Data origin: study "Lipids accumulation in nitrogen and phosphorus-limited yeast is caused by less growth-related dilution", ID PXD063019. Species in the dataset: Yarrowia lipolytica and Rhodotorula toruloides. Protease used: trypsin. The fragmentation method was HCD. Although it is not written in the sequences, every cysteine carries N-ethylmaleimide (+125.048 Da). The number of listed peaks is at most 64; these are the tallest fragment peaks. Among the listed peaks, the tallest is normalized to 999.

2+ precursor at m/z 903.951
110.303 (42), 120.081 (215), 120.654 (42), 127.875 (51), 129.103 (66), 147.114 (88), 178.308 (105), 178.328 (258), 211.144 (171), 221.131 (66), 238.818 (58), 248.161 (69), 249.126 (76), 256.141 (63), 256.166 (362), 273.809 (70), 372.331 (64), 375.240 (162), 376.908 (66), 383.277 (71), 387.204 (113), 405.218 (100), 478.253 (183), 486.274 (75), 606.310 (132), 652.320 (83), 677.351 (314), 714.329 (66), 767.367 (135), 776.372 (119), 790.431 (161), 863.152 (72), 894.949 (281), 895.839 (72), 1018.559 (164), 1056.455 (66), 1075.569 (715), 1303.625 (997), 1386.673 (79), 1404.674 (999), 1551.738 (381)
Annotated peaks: 147.11 -> y(1)+ +K | 248.16 -> y(2)+ +T | 478.25 -> y(4)+ +TE | 606.31 -> y(5)+ +Q | 677.35 -> y(6)+ +A | 790.43 -> y(7)+ +I | 1018.56 -> y(9)+ +ID | 1075.57 -> y(10)+ +G | 1303.63 -> y(11)+ +C | 652.32 -> y(11)++ | 1404.67 -> y(12)+ +T | 1551.74 -> y(13)+ +F | 776.37 -> y(13)++ | 256.17 -> b(3)+ +VGV | 1386.67 -> y(12)-H2O+ | 767.37 -> y(13)-H2O++ | 486.27 -> b(5)-H2O+ | 714.33 -> b(6)-H2O+ | 129.10 -> a(2)+ | 894.95 -> prec-H2O++ | 221.13 -> FT-CO internal | 249.13 -> FT internal | 405.22 -> GVFT internal | 120.08 -> immonium F
Sequence: VGVFTCGIDIAQTETK
Confidence in the match: very high
Next best: none
Calculated mass: 1805.8870 Da | Share of listed intensity explained: 79% | Backbone bonds with an ion: 11 of 15 | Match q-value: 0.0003 | Residues whose order the peaks leave open: V1-V3, I8-D9, T13-E14